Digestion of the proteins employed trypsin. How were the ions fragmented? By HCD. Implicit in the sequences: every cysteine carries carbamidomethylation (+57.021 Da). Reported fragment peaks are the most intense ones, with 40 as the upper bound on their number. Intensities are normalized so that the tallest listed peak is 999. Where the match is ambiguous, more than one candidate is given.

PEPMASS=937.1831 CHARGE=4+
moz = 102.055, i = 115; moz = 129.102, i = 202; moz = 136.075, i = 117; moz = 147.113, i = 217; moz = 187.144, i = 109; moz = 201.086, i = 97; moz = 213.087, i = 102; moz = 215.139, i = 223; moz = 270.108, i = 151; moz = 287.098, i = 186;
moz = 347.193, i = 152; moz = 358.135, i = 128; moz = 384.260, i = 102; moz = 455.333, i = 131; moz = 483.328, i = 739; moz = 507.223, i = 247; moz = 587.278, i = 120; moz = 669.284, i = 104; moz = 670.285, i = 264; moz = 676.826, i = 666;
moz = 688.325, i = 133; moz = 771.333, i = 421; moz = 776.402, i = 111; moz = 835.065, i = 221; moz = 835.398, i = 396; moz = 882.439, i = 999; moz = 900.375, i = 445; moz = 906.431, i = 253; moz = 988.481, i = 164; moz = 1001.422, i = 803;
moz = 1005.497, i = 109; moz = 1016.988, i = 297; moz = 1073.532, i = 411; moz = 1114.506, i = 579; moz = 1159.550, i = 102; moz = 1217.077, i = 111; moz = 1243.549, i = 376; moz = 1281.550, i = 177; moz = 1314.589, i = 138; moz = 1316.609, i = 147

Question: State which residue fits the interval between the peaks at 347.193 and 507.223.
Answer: The gap is 160.030, which matches cysteine (C) with carbamidomethylation, residue mass 160.031.

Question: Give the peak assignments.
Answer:
* 102.06 = Imm-E
* 129.10 = y(1)-H2O
* 136.08 = Imm-Y
* 147.11 = y(1)
* 187.14 = internal LT-CO
* 201.09 = internal AE
* 213.09 = internal PD
* 215.14 = internal LT
* 270.11 = internal GPD
* 287.10 = internal DGN
* 347.19 = y(3)
* 358.14 = internal DGNA
* 384.26 = b(4)
* 455.33 = a(5)
* 483.33 = b(5)
* 507.22 = y(4)
* 670.29 = y(5)
* 771.33 = y(6)
* 776.40 = b(15)²⁺
* 835.07 = b(25)³⁺
* 835.40 = b(25)³⁺ isotope
* 882.44 = b(17)²⁺
* 900.38 = y(7)
* 988.48 = b(19)²⁺
* 1001.42 = y(8)
* 1016.99 = b(20)²⁺
* 1073.53 = b(21)²⁺
* 1114.51 = y(9)
* 1159.55 = b(23)²⁺
* 1243.55 = y(10)
* 1314.59 = y(11)
* 1316.61 = b(26)²⁺

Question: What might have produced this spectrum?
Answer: KAALVPNEERPMGTGPDPDGLDGNAELTETYCAEK (90%)

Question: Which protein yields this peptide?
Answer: Fibroblast growth factor-binding protein 3 (FGFBP3, Q8TAT2), residues 210 to 244.

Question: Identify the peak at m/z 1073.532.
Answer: m/z 1073.532 is assigned as b(21)²⁺, that is, the first 21 residues (KAALVPNEERPMGTGPDPDGL), charge 2+.

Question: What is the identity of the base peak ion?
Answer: The ion at m/z 882.439 is b(17)²⁺, corresponding to the first 17 residues (KAALVPNEERPMGTGPD), charge 2+.

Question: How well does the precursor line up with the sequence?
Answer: -5.7 ppm, based on a calculated m/z of 937.1885.